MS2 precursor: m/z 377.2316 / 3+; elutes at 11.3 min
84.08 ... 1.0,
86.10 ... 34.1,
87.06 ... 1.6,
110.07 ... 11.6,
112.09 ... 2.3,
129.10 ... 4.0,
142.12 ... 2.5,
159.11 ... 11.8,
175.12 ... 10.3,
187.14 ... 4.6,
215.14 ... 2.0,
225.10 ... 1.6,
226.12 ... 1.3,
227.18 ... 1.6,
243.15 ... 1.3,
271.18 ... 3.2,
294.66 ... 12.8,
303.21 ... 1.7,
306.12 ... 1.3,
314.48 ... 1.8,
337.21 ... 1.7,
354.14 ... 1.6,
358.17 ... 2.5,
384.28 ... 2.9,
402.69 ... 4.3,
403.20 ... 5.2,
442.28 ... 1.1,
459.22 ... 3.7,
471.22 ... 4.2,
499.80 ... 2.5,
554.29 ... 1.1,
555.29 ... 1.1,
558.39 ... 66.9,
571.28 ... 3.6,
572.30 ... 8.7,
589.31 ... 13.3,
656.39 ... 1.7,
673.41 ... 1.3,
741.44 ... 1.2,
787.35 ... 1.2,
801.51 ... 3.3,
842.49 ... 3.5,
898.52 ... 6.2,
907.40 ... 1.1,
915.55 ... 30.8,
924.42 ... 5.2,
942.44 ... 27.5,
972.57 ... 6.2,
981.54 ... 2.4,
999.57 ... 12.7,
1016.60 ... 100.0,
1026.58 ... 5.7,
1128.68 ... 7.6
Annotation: 175.12: y1 +R | 303.21: y2 +K | 558.39: y4 +VR | 673.41: y5 +D | 337.21: y5^2 | 801.51: y6 +K | 915.55: y7 +N | 1016.60: y8 +T | 215.14: b2 +IT | 572.30: b5 +NKD | 442.28: y3-17 | 271.18: y4-17^2 | 656.39: y5-17 | 898.52: y7-17 | 999.57: y8-17 | 499.80: y8-18^2 | 554.29: b5-18 | 187.14: a2 | 243.15: internal NK | 358.17: internal NKD | 384.28: internal VRK | 459.22: internal TNKD | 84.08: K-17 immonium | 86.10: L/I immonium | 87.06: N immonium | 112.09: R-17 immonium
Suggested sequence: ITNKDVRKR
Estimated probability: 99%
Formula: C47H88N18O14; Monoisotopic mass: 1128.6727 Da; Precursor mass error: +0.2 ppm; Matched intensity: 68%; Protein match: Eukaryotic translation initiation factor 3 subunit E (EIF3E, P60228); Taxon: Homo sapiens; Neutral mass: 1128.673 Da; Stretches of unproven order: V6-R7

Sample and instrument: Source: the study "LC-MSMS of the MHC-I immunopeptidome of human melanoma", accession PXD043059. Organism(s): Homo sapiens. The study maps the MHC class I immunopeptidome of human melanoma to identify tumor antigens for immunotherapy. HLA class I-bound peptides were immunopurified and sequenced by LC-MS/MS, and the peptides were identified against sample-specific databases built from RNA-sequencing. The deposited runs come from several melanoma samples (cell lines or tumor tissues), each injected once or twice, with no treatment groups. Conditions of this sample: extract: MHC class I immunoprecipitated peptides. Keep in mind that nobody digested this sample with a protease before measuring it. Tandem mass spectra were obtained on orbitrap.